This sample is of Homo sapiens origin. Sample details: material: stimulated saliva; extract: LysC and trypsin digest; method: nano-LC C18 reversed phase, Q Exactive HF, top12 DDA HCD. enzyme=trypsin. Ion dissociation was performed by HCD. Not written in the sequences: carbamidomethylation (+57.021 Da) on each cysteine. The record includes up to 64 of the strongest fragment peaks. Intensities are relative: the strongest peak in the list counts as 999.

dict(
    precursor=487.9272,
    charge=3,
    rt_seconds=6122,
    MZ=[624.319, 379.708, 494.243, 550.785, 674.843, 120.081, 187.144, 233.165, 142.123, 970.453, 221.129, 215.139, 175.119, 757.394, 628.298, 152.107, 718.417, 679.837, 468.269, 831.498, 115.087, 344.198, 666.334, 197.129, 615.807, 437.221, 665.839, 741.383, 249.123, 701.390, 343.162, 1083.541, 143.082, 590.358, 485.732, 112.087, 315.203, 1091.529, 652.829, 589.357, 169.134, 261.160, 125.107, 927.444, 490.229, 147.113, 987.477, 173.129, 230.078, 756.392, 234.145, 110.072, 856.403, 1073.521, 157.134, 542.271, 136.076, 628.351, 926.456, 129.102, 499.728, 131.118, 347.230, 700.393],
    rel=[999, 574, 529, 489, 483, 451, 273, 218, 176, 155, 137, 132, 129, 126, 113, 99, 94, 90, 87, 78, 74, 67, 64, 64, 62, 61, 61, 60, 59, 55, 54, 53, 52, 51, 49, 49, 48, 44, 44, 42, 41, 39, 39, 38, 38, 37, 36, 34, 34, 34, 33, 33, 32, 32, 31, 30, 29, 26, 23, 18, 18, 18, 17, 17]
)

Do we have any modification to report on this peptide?
No, none.

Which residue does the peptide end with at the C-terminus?
Arginine (R)

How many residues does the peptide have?
Residue count: 12.

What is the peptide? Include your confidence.
LTFINDLCGPRR
Confidence: 99%

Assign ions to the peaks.
624.319 [y10^2+], 379.708 [y6^2+], 494.243 [y8^2+], 550.785 [y9^2+], 674.843 [y11^2+], 120.081 [imm F], 187.144 [a2], 233.165 [int(FI-28)], 970.453 [y8-17], 221.129 [int(TF-28)], 215.139 [b2], 175.119 [y1], 628.298 [y5-17], 468.269 [y4-17], 344.198 [b3-18], 666.334 [y11-17^2+], 197.129 [b2-18], 615.807 [y10-17^2+], 437.221 [y7^2+], 665.839 [y11-18^2+], 741.383 [y6-17], 249.123 [int(TF)], 343.162 [int(IND)], 1083.541 [y9-17], 485.732 [y8-17^2+], 112.087 [imm R-17], 261.160 [int(FI)], 490.229 [int(FIND)], 987.477 [y8], 230.078 [int(ND)], 856.403 [y7-17], 542.271 [y9-17^2+]

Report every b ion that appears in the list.
b2.

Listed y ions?
y1, y6, y7, y8, y9, y10 and y11.

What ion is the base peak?
m/z 624.319: y10^2+, the last 10 residues (FINDLCGPRR), charge 2+.

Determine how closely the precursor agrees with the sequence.
The calculated value is m/z 487.9259, and the resulting error is +2.7 ppm.